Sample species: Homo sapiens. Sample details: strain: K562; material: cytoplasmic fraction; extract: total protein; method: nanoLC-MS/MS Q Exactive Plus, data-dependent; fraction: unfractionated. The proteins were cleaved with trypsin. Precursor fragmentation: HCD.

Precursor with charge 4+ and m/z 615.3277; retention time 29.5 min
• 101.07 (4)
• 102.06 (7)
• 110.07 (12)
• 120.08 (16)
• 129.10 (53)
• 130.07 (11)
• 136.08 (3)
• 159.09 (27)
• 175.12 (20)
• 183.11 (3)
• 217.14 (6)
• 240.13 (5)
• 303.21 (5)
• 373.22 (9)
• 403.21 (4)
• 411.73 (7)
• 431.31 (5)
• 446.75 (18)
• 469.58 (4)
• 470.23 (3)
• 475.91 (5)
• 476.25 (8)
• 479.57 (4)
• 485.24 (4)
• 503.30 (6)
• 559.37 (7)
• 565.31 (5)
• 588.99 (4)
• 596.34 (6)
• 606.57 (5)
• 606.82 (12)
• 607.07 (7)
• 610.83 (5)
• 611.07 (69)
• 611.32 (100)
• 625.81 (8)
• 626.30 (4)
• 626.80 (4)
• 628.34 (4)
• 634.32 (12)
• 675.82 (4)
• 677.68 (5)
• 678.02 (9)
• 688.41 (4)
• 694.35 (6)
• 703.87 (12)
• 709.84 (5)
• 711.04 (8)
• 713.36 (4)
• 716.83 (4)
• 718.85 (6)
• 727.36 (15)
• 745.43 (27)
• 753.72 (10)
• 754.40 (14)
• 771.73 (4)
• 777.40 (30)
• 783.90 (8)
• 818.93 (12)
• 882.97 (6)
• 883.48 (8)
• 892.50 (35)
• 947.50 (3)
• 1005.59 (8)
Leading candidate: KAEVHEKETSQWLFGEQKKR
Confidence: very strong
Modified residues: none; Precursor error: +2.1 ppm; Intensity explained: 77%; Backbone bonds with an ion: 16 of 19; Protein match: Hemogen (HEMGN, Q9BXL5); Order not fixed by the main ion series: E3-V4, T9-Q11
Fragment ions: [(101.07, "imm Q"), (102.06, "imm E"), (110.07, "imm H"), (120.08, "imm F"), (159.09, "imm W"), (175.12, "y1"), (183.11, "b2-NH3"), (303.21, "y2"), (373.22, "y6++"), (403.21, "b7-NH3++"), (411.73, "b7++"), (431.31, "y3"), (446.75, "y7++"), (476.25, "b8++"), (485.24, "b12+++"), (503.30, "y8++"), (559.37, "y4"), (565.31, "b5"), (588.99, "y14+++"), (596.34, "y9++"), (611.07, "prec-NH3++++"), (611.32, "prec-NH3++++ M+1"), (625.81, "b11-NH3++"), (634.32, "b11++"), (677.68, "y16+++"), (678.02, "y16+++ M+1"), (688.41, "y5"), (694.35, "b6"), (718.85, "b12-NH3++"), (727.36, "b12++"), (745.43, "y6"), (753.72, "y18+++"), (754.40, "y12++"), (777.40, "y19+++"), (783.90, "b13++"), (818.93, "y13++"), (882.97, "y14++"), (883.48, "y14++ M+1"), (892.50, "y7"), (947.50, "y15++"), (1005.59, "y8")]